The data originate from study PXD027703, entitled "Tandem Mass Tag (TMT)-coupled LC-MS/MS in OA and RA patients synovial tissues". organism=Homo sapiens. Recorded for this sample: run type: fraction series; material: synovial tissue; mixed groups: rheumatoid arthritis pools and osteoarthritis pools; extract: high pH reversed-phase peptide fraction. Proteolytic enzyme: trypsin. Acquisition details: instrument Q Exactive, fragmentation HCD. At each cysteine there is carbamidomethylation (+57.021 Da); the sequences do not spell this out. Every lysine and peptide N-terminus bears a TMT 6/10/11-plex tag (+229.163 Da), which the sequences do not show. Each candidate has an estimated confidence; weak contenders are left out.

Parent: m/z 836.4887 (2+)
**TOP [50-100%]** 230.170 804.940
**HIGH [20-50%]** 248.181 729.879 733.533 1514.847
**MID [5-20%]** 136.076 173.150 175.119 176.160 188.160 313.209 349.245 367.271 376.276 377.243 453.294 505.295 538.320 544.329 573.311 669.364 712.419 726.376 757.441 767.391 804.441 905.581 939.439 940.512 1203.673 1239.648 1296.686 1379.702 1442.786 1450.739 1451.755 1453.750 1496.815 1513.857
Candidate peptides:
#1 FQFDGDKK, 99%
Calculated mass: 1670.9600 Da; Matched intensity: 36%; Bond coverage: 4 of 7; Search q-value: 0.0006
Assigned peaks:
ion	m/z
cleaved tag	230.170
y2	733.533
y1	376.276
b7	1296.686
b6	939.439
b4	767.391
y4	905.581
b2	505.295
y4^2+	453.294
a1	349.245